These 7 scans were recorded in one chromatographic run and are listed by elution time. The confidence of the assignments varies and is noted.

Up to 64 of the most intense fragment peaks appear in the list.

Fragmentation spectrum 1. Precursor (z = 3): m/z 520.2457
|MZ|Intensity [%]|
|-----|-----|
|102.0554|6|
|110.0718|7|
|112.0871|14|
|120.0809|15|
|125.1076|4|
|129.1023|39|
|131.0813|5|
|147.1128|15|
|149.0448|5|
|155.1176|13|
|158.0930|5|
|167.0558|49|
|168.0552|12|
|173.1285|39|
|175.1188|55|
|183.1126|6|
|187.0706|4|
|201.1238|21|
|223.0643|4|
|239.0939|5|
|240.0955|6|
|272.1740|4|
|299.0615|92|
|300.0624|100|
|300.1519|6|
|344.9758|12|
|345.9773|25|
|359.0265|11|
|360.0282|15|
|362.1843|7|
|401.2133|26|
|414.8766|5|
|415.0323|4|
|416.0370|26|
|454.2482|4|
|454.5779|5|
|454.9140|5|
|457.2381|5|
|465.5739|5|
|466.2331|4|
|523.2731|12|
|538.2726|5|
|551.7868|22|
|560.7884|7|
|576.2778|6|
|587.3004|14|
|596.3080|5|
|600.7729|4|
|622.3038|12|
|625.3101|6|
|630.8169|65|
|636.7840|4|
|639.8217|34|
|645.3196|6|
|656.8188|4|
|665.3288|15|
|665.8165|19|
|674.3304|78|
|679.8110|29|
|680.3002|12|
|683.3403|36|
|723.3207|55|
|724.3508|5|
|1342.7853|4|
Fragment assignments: 175.1188 y1 | 362.1843 y5²⁺ | 600.7729 y9²⁺ | 679.8110 y11²⁺ | 723.3207 y12²⁺ | 201.1238 b2 | 158.0930 y1-NH3 | 523.2731 y8-H3PO4²⁺ | 551.7868 y9-H3PO4²⁺ | 587.3004 y10-H3PO4²⁺ | 630.8169 y11-H3PO4²⁺ | 674.3304 y12-H3PO4²⁺ | 183.1126 b2-H2O | 173.1285 a2 | 112.0871 immonium R-NH3
Top hit: LSSAGPRS[Phospho]PYC[Carbamidomethyl]KR
Confidence: 99%
PTMs: phosphorylation on S8 and carbamidomethylation on C11
Mass error: +1.9 ppm
Observed mass: 1557.715 Da

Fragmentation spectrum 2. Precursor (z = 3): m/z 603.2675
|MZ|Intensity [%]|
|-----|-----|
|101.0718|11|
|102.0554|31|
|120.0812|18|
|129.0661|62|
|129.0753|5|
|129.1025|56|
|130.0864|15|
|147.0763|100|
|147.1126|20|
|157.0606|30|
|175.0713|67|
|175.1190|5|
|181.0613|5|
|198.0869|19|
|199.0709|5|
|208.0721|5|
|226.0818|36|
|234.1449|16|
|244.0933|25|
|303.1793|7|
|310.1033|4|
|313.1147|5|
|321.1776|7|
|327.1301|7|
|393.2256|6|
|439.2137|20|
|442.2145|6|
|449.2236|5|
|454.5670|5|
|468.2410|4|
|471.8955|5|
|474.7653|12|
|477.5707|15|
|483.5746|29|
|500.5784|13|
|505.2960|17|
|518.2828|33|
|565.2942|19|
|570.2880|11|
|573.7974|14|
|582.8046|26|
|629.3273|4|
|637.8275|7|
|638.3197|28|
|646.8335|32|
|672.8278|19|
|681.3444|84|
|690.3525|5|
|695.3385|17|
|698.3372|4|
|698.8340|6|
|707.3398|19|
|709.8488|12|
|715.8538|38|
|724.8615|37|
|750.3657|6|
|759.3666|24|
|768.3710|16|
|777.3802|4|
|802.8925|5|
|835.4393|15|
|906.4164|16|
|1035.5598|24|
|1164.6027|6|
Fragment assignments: 147.1126 y1 | 234.1449 y2 | 321.1776 y3 | 468.2410 y4 | 565.2942 y5 | 835.4393 y7 | 474.7653 y8²⁺ | 1035.5598 y9 | 518.2828 y9²⁺ | 1164.6027 y10 | 582.8046 y10²⁺ | 646.8335 y11²⁺ | 175.0713 b2 | 129.1025 y1-H2O | 130.0864 y1-NH3 | 573.7974 y10-H2O²⁺ | 637.8275 y11-H2O²⁺ | 638.3197 y11-NH3²⁺ | 681.3444 y12-H3PO4²⁺ | 724.8615 y13-H3PO4²⁺ | 768.3710 y14-H3PO4²⁺ | 157.0606 b2-H2O | 244.0933 b3-H2O | 147.0763 a2 | 101.0718 immonium Q | 102.0554 immonium E | 120.0812 immonium F
Top hit: SSSSS[Phospho]QESLNRPFSSK
Confidence: 75%
Runners-up: SSSS[Phospho]SQESLNRPFSSK [20%]
Positional isomers that this scan does not fully resolve.
Observed mass: 1806.781 Da

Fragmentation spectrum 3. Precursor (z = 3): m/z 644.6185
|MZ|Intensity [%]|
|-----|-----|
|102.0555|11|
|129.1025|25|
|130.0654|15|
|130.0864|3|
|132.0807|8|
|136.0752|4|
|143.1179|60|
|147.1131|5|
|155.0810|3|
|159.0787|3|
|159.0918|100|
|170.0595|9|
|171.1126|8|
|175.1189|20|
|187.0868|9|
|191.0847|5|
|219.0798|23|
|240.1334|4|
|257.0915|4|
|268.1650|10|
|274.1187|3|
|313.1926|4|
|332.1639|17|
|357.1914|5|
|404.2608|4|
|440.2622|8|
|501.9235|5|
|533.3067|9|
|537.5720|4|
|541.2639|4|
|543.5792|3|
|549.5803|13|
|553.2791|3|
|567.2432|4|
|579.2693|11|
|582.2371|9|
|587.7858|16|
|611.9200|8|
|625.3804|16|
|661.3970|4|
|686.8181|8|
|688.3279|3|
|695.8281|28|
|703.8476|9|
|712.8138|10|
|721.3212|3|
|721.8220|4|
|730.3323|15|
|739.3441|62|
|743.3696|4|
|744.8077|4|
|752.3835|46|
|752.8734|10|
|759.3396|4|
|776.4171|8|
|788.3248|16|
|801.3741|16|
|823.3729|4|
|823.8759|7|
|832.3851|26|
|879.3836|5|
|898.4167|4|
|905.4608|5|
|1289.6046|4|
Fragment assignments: 175.1189 y1 | 404.2608 y3 | 533.3067 y4 | 661.3970 y5 | 776.4171 y6 | 905.4608 y7 | 553.2791 y9²⁺ | 744.8077 y12²⁺ | 788.3248 y13²⁺ | 171.1126 b2 | 357.1914 b3 | 879.3836 b15²⁺ | 587.7858 y10-H3PO4²⁺ | 1289.6046 y11-H3PO4 | 695.8281 y12-H3PO4²⁺ | 739.3441 y13-H3PO4²⁺ | 832.3851 y14-H3PO4²⁺ | 143.1179 a2 | 274.1187 int(WS) | 102.0555 immonium E | 159.0918 immonium W
Top hit: GLWSTDS[Phospho]AEEDKETKR
Confidence: 98%
PTMs: phosphorylation on S7
Mass error: +1.4 ppm
Observed mass: 1930.834 Da

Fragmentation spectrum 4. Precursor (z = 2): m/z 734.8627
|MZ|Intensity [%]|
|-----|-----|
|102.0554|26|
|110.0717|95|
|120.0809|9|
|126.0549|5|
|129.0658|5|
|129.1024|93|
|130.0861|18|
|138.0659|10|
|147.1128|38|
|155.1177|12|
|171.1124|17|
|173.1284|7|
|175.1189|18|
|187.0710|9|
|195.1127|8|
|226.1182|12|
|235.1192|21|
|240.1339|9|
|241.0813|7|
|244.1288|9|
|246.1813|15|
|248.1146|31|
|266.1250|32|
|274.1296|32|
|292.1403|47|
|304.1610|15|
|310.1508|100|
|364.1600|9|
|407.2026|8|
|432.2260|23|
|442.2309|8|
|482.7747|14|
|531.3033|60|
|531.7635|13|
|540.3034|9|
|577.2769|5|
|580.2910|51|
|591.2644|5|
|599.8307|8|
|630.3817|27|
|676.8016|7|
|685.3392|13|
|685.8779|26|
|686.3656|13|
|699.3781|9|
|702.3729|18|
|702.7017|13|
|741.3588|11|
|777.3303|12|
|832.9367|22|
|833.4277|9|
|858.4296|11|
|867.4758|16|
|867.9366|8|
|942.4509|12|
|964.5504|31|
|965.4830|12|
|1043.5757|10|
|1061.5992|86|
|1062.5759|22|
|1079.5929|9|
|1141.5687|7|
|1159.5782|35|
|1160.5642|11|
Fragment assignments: 147.1128 y1 | 246.1813 y2 | 630.3817 y6 | 531.7635 y10²⁺ | 1159.5782 y11 | 580.2910 y11²⁺ | 310.1508 b3 | 407.2026 b4 | 129.1024 y1-H2O | 130.0861 y1-NH3 | 964.5504 y10-H3PO4 | 482.7747 y10-H3PO4²⁺ | 1061.5992 y11-H3PO4 | 1141.5687 y11-H2O | 531.3033 y11-H3PO4²⁺ | 599.8307 y12-H3PO4²⁺ | 292.1403 b3-H2O | 685.8779 parent-H3PO4²⁺ | 195.1127 int(PP) | 235.1192 int(HP) | 110.0717 immonium H
Top hit: ATHPPPAS[Phospho]PSSLVK
Confidence: 98%
PTMs: phosphorylation on S8
Mass error: -1.0 ppm
Observed mass: 1467.711 Da

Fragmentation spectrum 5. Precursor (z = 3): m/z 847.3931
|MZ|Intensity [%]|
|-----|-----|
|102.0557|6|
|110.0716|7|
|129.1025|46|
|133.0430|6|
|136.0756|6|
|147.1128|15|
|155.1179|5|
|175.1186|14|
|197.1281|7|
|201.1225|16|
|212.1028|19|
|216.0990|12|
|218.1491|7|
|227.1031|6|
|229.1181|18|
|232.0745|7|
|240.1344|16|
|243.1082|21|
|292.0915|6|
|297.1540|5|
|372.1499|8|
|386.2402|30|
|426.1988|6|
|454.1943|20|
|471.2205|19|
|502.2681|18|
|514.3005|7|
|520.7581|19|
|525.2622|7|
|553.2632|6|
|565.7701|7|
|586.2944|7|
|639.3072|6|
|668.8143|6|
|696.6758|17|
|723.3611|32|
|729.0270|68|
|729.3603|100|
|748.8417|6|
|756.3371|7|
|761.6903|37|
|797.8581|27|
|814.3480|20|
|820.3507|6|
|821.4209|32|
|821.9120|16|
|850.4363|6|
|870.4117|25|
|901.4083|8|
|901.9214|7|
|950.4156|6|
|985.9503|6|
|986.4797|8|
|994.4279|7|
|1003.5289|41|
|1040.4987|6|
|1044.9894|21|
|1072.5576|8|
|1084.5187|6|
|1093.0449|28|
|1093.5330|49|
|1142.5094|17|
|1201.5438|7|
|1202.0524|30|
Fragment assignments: 147.1128 y1 | 218.1491 y2 | 386.2402 y4 | 514.3005 y6 | 1003.5289 y11 | 502.2681 y11²⁺ | 870.4117 y18²⁺ | 950.4156 y19²⁺ | 985.9503 y20²⁺ | 229.1181 b2 | 471.2205 b5 | 1084.5187 b11 | 129.1025 y1-H2O | 1072.5576 y12-H3PO4 | 723.3611 y16-H3PO4²⁺ | 821.4209 y18-H3PO4²⁺ | 986.4797 y21-H3PO4²⁺ | 454.1943 b5-NH3 | 553.2632 b6-NH3 | 201.1225 a2 | 216.0990 int(SAG) | 240.1344 int(APA) | 243.1082 int(GNA) | 297.1540 int(AGAP) | 372.1499 int(EGNA) | 102.0557 immonium E | 110.0716 immonium H | 133.0430 immonium C(cam)
Top hit: VEGNAVAC[Carbamidomethyl]PVSSAQS[Phospho]PPHSAGAPAAK
Confidence: 90%
Runners-up: VEGNAVAC[Carbamidomethyl]PVSS[Phospho]AQSPPHSAGAPAAK [5%]
Positional isomers that this scan does not fully resolve.
PTMs: carbamidomethylation on C8 and phosphorylation on S15
Mass error: +1.9 ppm
Observed mass: 2539.157 Da

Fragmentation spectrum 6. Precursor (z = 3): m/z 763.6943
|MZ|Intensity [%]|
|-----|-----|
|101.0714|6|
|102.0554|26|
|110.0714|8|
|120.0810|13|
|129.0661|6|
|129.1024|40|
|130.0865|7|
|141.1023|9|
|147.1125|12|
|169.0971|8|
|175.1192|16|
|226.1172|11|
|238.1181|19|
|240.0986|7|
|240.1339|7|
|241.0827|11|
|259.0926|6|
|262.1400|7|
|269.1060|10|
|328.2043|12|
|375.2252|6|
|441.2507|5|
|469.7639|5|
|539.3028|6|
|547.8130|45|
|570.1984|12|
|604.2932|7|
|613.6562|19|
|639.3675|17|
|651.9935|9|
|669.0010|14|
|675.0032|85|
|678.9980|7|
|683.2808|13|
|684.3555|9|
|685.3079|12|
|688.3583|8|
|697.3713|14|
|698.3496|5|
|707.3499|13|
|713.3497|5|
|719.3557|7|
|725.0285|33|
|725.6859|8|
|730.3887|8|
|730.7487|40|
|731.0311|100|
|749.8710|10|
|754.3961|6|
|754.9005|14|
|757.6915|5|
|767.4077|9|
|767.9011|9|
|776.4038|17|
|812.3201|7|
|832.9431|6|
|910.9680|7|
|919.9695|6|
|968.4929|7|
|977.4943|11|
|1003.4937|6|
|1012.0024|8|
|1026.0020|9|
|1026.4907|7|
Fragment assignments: 175.1192 y1 | 328.2043 y6²⁺ | 441.2507 y8²⁺ | 547.8130 y10²⁺ | 697.3713 y13²⁺ | 776.4038 y15²⁺ | 832.9431 y16²⁺ | 919.9695 y18²⁺ | 977.4943 y19²⁺ | 651.9935 y19³⁺ | 169.0971 b2 | 767.4077 y7-NH3 | 539.3028 y10-NH3²⁺ | 688.3583 y13-H2O²⁺ | 910.9680 y18-H2O²⁺ | 968.4929 y19-H2O²⁺ | 1012.0024 y20-H3PO4²⁺ | 238.1181 b3-H3PO4 | 141.1023 a2 | 731.0311 parent-H3PO4³⁺ | 757.6915 parent-H2O³⁺ | 102.0554 immonium E
Top hit: APS[Phospho]DSSLGTPSDGRPELRGPGR
Confidence: 50%
Runners-up: APSDSS[Phospho]LGTPSDGRPELRGPGR [25%]; APSDS[Phospho]SLGTPSDGRPELRGPGR [10%]
Positional isomers that this scan does not fully resolve.
Observed mass: 2288.061 Da

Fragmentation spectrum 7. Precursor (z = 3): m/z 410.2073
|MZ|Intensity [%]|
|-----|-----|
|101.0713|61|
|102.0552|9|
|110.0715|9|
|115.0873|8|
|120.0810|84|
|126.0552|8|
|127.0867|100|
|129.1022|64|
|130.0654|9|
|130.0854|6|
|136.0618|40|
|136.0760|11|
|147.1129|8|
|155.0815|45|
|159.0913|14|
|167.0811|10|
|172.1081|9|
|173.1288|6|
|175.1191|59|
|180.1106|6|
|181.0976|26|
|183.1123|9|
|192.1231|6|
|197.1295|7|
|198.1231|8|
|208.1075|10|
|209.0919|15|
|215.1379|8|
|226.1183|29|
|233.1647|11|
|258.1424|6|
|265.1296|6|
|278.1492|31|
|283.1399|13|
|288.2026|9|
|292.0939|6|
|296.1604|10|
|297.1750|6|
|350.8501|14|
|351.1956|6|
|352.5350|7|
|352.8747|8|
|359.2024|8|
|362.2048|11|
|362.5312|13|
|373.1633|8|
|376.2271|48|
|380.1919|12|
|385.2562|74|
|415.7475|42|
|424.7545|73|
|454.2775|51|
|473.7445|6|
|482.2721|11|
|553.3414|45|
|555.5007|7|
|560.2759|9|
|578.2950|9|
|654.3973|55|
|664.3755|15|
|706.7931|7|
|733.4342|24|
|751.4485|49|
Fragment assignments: 175.1191 y1 | 288.2026 y2 | 385.2562 y3 | 473.7445 y8²⁺ | 155.0815 b2 | 283.1399 b3 | 380.1919 b4 | 578.2950 b6 | 454.2775 y4-H3PO4 | 553.3414 y5-H3PO4 | 654.3973 y6-H3PO4 | 751.4485 y7-H3PO4 | 376.2271 y7-H3PO4²⁺ | 424.7545 y8-H3PO4²⁺ | 265.1296 b3-H2O | 127.0867 a2 | 198.1231 int(PQ-CO) | 226.1183 int(PQ) | 278.1492 int(PPT-H2O) | 296.1604 int(PPT) | 101.0713 immonium Q
Top hit: GPQPPTVS[Phospho]PIR
Confidence: 99%
PTMs: phosphorylation on S8
Mass error: -1.0 ppm
Observed mass: 1227.600 Da

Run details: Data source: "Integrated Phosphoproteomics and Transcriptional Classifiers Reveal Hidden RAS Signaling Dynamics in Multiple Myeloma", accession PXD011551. Sample from Homo sapiens. Phosphoproteomics of human multiple myeloma cell lines to study RAS-related signaling. Here two lines, MM.1S and AMO-1, are profiled in three biological replicates each, label-free. Conditions of this sample: health: multiple myeloma; strain: MM.1S; extract: phosphopeptide enrichment (Fe3+-IMAC). Protein cleavage by trypsin. The instrument was Q Exactive Plus, and the fragmentation method was HCD.